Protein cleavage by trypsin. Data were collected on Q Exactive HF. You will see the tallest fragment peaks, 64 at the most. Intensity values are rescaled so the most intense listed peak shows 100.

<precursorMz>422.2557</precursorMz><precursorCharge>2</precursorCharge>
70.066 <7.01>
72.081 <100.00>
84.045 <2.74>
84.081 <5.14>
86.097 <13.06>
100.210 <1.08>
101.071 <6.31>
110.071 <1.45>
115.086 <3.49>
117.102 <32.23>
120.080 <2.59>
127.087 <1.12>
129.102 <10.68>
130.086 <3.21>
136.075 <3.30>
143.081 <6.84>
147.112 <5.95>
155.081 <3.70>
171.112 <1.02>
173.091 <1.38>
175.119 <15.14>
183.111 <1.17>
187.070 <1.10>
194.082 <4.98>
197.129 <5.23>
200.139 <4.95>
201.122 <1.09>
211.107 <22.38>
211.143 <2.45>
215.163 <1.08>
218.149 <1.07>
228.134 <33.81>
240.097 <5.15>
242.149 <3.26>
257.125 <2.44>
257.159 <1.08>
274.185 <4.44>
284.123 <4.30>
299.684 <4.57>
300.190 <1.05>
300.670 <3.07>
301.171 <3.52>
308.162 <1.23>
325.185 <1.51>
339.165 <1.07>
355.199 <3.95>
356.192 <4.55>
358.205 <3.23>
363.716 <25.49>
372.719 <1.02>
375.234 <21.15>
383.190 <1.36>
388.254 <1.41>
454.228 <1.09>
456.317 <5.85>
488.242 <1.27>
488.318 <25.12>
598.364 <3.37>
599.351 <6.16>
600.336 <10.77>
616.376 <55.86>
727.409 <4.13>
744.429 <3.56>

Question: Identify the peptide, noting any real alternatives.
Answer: VQQITVR
ID confidence: 99%

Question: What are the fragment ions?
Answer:
72.081 Imm-V
84.045 Imm-Q-NH3
86.097 Imm-L/I
101.071 Imm-Q
175.119 y1
183.111 internal-TV-H2O
200.139 a2
201.122 internal-TV
211.107 b2-NH3
228.134 b2
242.149 internal-QI
257.125 internal-QQ
257.159 y2-NH3
274.185 y2
299.684 y5-H2O++
339.165 b3-NH3
356.192 b3
358.205 y3-NH3
363.716 y6-H2O++
372.719 y6++
375.234 y3
488.318 y4
598.364 y5-H2O
599.351 y5-NH3
616.376 y5
727.409 y6-NH3
744.429 y6

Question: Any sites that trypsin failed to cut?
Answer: No missed sites.

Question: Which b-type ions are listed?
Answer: b2 and b3.